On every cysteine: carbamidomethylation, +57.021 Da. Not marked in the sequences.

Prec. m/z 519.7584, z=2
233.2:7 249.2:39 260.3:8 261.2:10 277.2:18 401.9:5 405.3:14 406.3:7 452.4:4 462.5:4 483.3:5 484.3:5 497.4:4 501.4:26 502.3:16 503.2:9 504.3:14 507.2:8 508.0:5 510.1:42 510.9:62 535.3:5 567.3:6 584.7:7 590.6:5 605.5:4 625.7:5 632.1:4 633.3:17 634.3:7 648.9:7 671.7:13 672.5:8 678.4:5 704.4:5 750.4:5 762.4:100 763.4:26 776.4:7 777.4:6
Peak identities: 405.3 (y3 +TER), 504.3 (y4 +V), 633.3 (y5 +E), 762.4 (y6 +E), 277.2 (b2 +YI), 406.3 (b3 +E), 535.3 (b4 +E), 634.3 (b5 +V), 249.2 (a2), 510.9 (prec-H2O²⁺), 763.4 (y6 iso1)
Match: YIEEVTER
Assignment confidence: 0.99
Alternatives: none close
PTMs: none | Formula: C45H71N11O17 | Calculated mass: 1037.5029 Da | Mass error: -0.7 ppm | Matched intensity: 56% | Bonds covered: 4 of 7

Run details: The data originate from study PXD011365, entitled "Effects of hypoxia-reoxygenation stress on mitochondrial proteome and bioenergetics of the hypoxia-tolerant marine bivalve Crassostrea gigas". Taxonomy: Magallana gigas. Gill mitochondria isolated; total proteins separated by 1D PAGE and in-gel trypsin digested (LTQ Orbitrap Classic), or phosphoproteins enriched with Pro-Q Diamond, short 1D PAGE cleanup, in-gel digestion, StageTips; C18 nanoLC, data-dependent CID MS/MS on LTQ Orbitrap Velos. The sample: material: gill mitochondria; extract: phosphoprotein-enriched mitochondrial proteins. Proteins were cut into peptides with trypsin. Expect fragment mass errors of up to 0.5 m/z.